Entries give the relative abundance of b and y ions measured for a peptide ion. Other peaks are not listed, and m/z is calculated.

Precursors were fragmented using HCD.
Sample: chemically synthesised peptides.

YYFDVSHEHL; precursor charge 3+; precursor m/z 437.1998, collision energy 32
132.102|84 (y1+)
268.135|10 (y4++)
269.161|93 (y2+)
311.651|22 (y5++)
327.134|15 (b2+)
361.185|18 (y6++)
398.203|27 (y3+)
418.698|31 (y7++)
492.233|34 (y8++)
535.262|38 (y4+)
622.294|100 (y5+)
721.363|57 (y6+)
836.390|99 (y7+)
983.458|31 (y8+)

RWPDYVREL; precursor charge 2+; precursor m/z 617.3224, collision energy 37
132.102|12 (y1+)
343.188|14 (b2+)
487.254|20 (b7++)
555.267|100 (b4+)
679.377|89 (y5+)
718.331|59 (b5+)
817.399|36 (b6+)
891.457|87 (y7+)
1077.536|31 (y8+)

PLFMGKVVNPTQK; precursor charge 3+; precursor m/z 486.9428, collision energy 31
147.113|25 (y1+)
211.144|57 (b2+)
237.140|3 (y4++)
275.171|11 (y2+)
337.688|2 (b6++)
358.213|22 (b3+)
376.219|7 (y3+)
387.223|8 (b7++)
436.757|3 (b8++)
457.277|8 (y8++)
473.272|55 (y4+)
485.788|29 (y9++)
489.253|4 (b4+)
493.778|4 (b9++)
542.305|3 (b10++)
546.274|5 (b5+)
551.308|34 (y10++)
587.315|37 (y5+)
592.828|2 (b11++)
624.842|100 (y11++)
674.369|10 (b6+)
681.384|41 (y12++)
686.383|43 (y6+)
773.438|5 (b7+)
785.452|31 (y7+)
872.506|3 (b8+)
913.547|4 (y8+)
970.568|21 (y9+)
986.549|4 (b9+)
1101.609|4 (y10+)

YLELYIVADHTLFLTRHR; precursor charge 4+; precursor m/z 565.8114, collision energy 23
277.155|28 (b2+)
406.197|11 (b3+)
456.249|1 (y11+++)
489.272|4 (y12+++)
519.281|5 (b4+)
526.967|11 (y13+++)
581.321|26 (y14+++)
590.839|3 (y9++)
619.016|30 (y15+++)
648.352|3 (y10++)
650.356|1 (b16+++)
662.030|100 (y16+++)
682.345|2 (b5+)
683.871|15 (y11++)
699.725|22 (y17+++)
733.405|21 (y12++)
789.947|15 (y13++)
871.478|15 (y14++)
928.021|2 (y15++)

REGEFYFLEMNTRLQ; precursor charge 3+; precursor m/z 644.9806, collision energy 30
147.076|23 (y1+)
260.160|13 (y2+)
316.180|1 (y5++)
381.700|5 (y6++)
391.677|6 (b6++)
416.262|16 (y3+)
446.221|1 (y7++)
465.211|13 (b7++)
472.215|9 (b4+)
502.763|2 (y8++)
517.309|28 (y4+)
521.753|4 (b8++)
586.275|1 (b9++)
619.283|45 (b5+)
631.352|78 (y5+)
762.393|82 (y6+)
782.347|100 (b6+)
824.395|1 (y13++)
837.391|21 (b13++)
891.435|74 (y7+)
893.933|5 (b14++)
929.415|98 (b7+)
1004.519|25 (y8+)
1042.499|24 (b8+)
1151.588|4 (y9+)
1171.542|25 (b9+)
1302.582|2 (b10+)

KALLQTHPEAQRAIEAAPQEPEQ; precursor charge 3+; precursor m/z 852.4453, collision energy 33
147.076|44 (y1+)
200.139|1 (b2+)
276.119|13 (y2+)
313.223|4 (b3+)
373.172|100 (y3+)
426.307|5 (b4+)
502.214|4 (y4+)
554.366|4 (b5+)
655.414|4 (b6+)
687.386|1 (b12++)
722.905|2 (b13++)
727.326|7 (y6+)
779.447|4 (b14++)
792.473|14 (b7+)
843.968|8 (b15++)
879.487|11 (b16++)
915.005|33 (b17++)
963.531|2 (b18++)
1018.568|2 (b9+)
1027.561|9 (b19++)
1092.082|18 (b20++)
1205.130|2 (b22++)

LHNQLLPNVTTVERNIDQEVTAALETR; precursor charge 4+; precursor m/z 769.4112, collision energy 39
175.119|29 (y1+)
251.150|61 (b2+)
276.167|59 (y2+)
303.672|2 (b5++)
365.193|20 (b3+)
405.209|19 (y3+)
408.740|2 (b7++)
493.252|44 (b4+)
515.296|4 (b9++)
518.293|33 (y4+)
565.819|2 (b10++)
589.330|66 (y5+)
606.336|70 (b5+)
616.343|2 (b11++)
660.367|51 (y6+)
719.420|79 (b6+)
761.415|100 (y7+)
808.424|7 (y14++)
829.438|7 (b22+++)
860.484|24 (y8+)
865.471|2 (b15++)
872.945|6 (y15++)
922.013|2 (b16++)
922.479|11 (y16++)
930.516|17 (b8+)
973.003|16 (y17++)
979.526|5 (b17++)
989.526|8 (y9+)
1023.527|21 (y18++)
1043.556|3 (b18++)
1073.061|6 (y19++)
1108.077|3 (b19++)
1117.585|11 (y10+)
1130.082|2 (y20++)
1178.609|6 (y21++)
1232.612|6 (y11+)
1459.739|2 (y13+)

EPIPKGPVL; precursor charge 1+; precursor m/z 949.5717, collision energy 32
227.103|3 (b2+)
328.223|6 (y3+)
385.245|10 (y4+)
513.340|6 (y5+)
565.334|3 (b5+)
610.392|100 (y6+)
622.356|6 (b6+)
723.476|6 (y7+)
820.529|5 (y8+)

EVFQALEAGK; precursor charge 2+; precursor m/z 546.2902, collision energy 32
147.113|6 (y1+)
204.134|21 (y2+)
229.118|32 (b2+)
275.171|39 (y3+)
358.701|3 (y7++)
376.187|2 (b3+)
404.214|30 (y4+)
432.235|13 (y8++)
517.298|35 (y5+)
575.282|1 (b5+)
588.335|100 (y6+)
716.394|34 (y7+)
863.462|60 (y8+)
962.531|2 (y9+)

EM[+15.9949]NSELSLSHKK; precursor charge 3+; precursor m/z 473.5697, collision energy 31
147.113|29 (y1+)
206.637|2 (y3++)
250.153|12 (y4++)
275.208|22 (y2+)
277.085|10 (b2+)
306.695|13 (y5++)
350.211|36 (y6++)
391.128|4 (b3+)
406.753|36 (y7++)
412.267|20 (y3+)
471.274|20 (y8++)
478.160|5 (b4+)
499.299|69 (y4+)
514.790|61 (y9++)
571.812|100 (y10++)
607.203|11 (b5+)
612.383|39 (y5+)
645.330|8 (y11++)
699.415|94 (y6+)
812.499|34 (y7+)
941.541|13 (y8+)
1028.573|4 (y9+)

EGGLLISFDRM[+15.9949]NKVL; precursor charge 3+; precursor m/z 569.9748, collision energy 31
132.102|4 (y1+)
187.071|3 (b2+)
231.170|12 (y2+)
244.093|11 (b3+)
357.177|5 (b4+)
359.265|2 (y3+)
388.726|3 (y6++)
446.239|3 (y7++)
470.261|2 (b5+)
519.774|10 (y8++)
563.290|95 (y9++)
619.832|100 (y10++)
620.344|62 (y5+)
676.374|57 (y11++)
732.916|3 (y12++)
761.427|5 (y13++)
776.445|3 (y6+)
789.937|5 (y14++)
891.472|2 (y7+)
1038.540|2 (y8+)
1125.572|7 (y9+)
1238.656|1 (y10+)

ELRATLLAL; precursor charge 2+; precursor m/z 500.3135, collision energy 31
132.102|49 (y1+)
203.139|61 (y2+)
316.223|5 (y3+)
342.706|3 (b6++)
399.248|7 (b7++)
434.766|1 (b8++)
470.272|2 (b4+)
571.320|6 (b5+)
684.404|66 (b6+)
757.493|1 (y7+)
797.488|100 (b7+)
868.525|55 (b8+)